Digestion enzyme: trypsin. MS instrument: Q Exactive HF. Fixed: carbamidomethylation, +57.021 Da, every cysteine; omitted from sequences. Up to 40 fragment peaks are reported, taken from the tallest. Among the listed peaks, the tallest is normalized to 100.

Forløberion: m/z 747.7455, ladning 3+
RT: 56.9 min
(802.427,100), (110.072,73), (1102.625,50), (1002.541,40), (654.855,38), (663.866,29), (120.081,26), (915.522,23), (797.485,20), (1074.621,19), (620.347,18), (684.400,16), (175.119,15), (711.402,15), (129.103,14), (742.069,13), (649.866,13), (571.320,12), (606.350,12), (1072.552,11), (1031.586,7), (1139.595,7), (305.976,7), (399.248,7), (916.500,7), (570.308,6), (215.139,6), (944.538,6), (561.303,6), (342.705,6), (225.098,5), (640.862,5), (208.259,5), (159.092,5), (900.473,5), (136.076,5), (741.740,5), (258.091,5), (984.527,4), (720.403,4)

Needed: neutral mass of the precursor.
It comes to 2240.215 Da, via (m/z − 1.00728) × 3.

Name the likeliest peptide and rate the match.
RSEVVILFSAHSLPMSVVNR (near certain, 99%)

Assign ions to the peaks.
{"imm(H)": 110.072, "imm(F)": 120.081, "y1": 175.119, "int HS": 225.098, "b6 2+": 342.705, "b7 2+": 399.248, "y10-H2O 2+": 561.303, "y10 2+": 570.308, "b5": 571.320, "b11 2+": 620.347, "b12-H2O 2+": 654.855, "b12 2+": 663.866, "b6": 684.400, "b13-H2O 2+": 711.402, "b13 2+": 720.403, "precursor-H2O 3+": 741.740, "precursor-NH3 3+": 742.069, "b7": 797.485, "y7": 802.427, "y8": 915.522, "y9-H2O": 984.527, "y9": 1002.541, "b9": 1031.586, "b10": 1102.625, "y10": 1139.595}

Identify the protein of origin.
Ferrochelatase, mitochondrial (FECH, P22830), residues 253 to 272.

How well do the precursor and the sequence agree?
The calculated value is m/z 747.7439, and the resulting error is +2.1 ppm.